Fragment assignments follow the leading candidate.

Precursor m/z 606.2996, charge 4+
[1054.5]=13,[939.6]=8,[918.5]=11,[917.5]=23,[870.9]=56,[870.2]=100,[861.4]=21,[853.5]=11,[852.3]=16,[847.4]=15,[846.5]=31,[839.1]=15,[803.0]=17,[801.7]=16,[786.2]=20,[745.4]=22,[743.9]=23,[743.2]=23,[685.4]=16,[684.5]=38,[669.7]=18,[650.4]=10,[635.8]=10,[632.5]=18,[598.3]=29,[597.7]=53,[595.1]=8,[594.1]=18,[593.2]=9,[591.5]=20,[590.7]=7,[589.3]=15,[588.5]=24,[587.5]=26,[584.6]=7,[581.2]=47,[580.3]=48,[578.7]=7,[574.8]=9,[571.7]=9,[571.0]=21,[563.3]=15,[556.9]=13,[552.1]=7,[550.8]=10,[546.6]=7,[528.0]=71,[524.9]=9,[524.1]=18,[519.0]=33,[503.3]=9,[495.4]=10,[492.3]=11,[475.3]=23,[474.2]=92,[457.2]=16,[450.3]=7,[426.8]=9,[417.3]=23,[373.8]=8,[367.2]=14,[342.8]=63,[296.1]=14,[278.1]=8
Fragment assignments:
m/z 417.3: y5+
m/z 474.2: y6+ +G
m/z 587.5: y7+ +L
m/z 684.5: y8+ +P
m/z 342.8: y8++
m/z 426.8: y10++ +PA
m/z 939.6: y11+ +S
m/z 1054.5: y12+ +D
m/z 528.0: y12++
m/z 563.3: y13++ +A
m/z 839.1: y19++
m/z 373.8: b7++
m/z 786.2: b16++
m/z 870.2: b18++ +PA
m/z 580.3: b18+++
m/z 475.3: y6+ isotope
m/z 685.4: y8+ isotope
Top candidate: GHALMVHAGGDNHADSPAPLGGGGAR
Posterior probability: 0.99
Modifications: none
Error: +13.9 ppm
Residues whose order the peaks leave open: G1-H7, A8-H13, P17-A18, G22-R26

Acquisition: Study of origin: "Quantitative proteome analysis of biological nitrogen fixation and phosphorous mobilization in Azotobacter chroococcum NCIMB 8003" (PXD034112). Experimental condition: organism: Azotobacter chroococcum; strain: NCIMB 8003; material: cells. Proteolytic enzyme: trypsin. The instrument in this experiment was Orbitrap Fusion; ions were fragmented by CID. Expect fragment mass errors of up to 0.5 m/z.